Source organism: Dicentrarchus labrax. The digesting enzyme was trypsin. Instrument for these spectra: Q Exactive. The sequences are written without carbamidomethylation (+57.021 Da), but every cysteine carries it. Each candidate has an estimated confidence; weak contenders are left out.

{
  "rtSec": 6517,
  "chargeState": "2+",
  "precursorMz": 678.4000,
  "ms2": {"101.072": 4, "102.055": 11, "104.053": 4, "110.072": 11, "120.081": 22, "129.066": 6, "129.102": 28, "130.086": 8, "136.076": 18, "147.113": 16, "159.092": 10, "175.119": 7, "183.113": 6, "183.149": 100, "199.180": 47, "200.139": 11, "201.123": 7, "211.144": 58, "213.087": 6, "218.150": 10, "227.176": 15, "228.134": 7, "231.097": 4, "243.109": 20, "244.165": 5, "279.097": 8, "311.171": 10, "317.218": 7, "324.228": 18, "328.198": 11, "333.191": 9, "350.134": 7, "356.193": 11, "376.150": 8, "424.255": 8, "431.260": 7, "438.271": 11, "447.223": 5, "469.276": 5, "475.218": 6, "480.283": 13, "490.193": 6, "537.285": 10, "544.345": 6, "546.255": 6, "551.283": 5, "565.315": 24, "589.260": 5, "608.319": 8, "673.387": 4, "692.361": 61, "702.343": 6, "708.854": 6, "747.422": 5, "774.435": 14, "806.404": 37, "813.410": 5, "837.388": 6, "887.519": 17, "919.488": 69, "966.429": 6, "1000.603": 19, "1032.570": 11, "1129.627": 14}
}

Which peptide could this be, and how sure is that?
{"LLPILNPDYVAK": "almost certain"}

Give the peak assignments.
129.102,y1-H2O
130.086,y1-NH3
136.076,Imm-Y
147.113,y1
183.149,internal-LP-CO
199.180,a2
200.139,y2-H2O
201.123,y2-NH3
211.144,internal-LP
213.087,internal-PD
218.150,y2
227.176,b2
228.134,internal-LN
279.097,internal-DY
317.218,y3
324.228,b3
376.150,internal-PDY
438.271,internal-PILN
475.218,internal-PDYV
480.283,y4
490.193,internal-NPDY
546.255,internal-PDYVA
565.315,y10²⁺
692.361,y6
806.404,y7
919.488,y8
1032.570,y9
1129.627,y10

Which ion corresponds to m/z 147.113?
The identity of the m/z 147.113 peak is y1: the last residue (K), charge 1+.

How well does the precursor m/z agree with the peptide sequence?
Computed m/z 678.4003, giving -0.4 ppm error.

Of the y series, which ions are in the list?
y1, y2, y3, y4, y6, y7, y8, y9 and y10.

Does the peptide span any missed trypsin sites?
Missed cleavages: none.